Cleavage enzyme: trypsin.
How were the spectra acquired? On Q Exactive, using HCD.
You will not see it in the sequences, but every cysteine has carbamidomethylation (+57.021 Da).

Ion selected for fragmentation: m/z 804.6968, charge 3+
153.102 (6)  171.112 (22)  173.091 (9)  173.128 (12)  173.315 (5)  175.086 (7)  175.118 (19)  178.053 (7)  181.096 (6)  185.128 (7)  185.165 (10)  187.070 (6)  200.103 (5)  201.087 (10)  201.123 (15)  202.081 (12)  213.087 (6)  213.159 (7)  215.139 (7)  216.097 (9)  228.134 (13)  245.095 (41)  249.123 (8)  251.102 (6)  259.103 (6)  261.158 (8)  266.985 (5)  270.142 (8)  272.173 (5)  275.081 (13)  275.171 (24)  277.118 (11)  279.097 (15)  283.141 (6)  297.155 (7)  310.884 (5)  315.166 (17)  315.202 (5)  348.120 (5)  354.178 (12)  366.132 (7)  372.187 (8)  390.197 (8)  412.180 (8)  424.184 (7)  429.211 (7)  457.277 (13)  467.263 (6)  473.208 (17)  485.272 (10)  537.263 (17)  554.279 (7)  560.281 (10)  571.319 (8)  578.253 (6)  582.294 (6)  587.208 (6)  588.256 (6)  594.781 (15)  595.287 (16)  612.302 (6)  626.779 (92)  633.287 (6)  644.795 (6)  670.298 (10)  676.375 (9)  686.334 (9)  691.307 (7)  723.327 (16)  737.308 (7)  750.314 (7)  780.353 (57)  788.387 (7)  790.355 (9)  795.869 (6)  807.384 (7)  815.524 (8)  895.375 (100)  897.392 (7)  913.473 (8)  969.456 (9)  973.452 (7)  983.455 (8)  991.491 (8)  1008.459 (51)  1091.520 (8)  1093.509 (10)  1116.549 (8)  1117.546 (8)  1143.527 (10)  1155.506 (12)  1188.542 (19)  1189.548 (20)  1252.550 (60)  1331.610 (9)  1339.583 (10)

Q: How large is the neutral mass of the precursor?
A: Evaluating 3 × (m/z − 1.00728) gives 2411.069 Da.

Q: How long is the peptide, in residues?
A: Length: 24 residues.

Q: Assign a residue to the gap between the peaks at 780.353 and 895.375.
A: The interval measures 115.022 and matches aspartate (D), residue mass 115.027.

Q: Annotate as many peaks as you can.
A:
| m/z | ion |
|---|---|
| 153.102 | b2-H2O |
| 171.112 | b2 |
| 187.070 | GE internal |
| 201.123 | y2-NH3 |
| 202.081 | NS internal |
| 228.134 | LN internal |
| 245.095 | PM[Oxidation] internal |
| 249.123 | EF-CO internal |
| 275.081 | NC internal |
| 275.171 | y3 |
| 277.118 | EF internal |
| 297.155 | b4-H2O |
| 315.166 | b4 |
| 354.178 | b5-H2O |
| 372.187 | b5 |
| 390.197 | y4 |
| 429.211 | NSLN internal |
| 457.277 | a6 |
| 467.263 | b6-H2O |
| 473.208 | PM[Oxidation]ID internal |
| 485.272 | b6 |
| 537.263 | y5 |
| 578.253 | y11++ |
| 582.294 | b7-NH3 |
| 594.781 | y12-CH4SO++ |
| 595.287 | y12-CH4SO++ isotope |
| 626.779 | y12++ |
| 670.298 | y13++ |
| 723.327 | y7 |
| 750.314 | y14++ |
| 780.353 | y8 |
| 895.375 | y9 |
| 913.473 | b10 |
| 1008.459 | y10 |
| 1155.506 | y11 |
| 1252.550 | y12 |
| 1339.583 | y13 |

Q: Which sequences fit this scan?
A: GLSGGLNSLNCSPM[Oxidation]IDGGEFDGAK (prob. 98%)

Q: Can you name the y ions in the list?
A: y3, y4, y5, y7, y8, y9, y10, y11, y12, y13 and y14.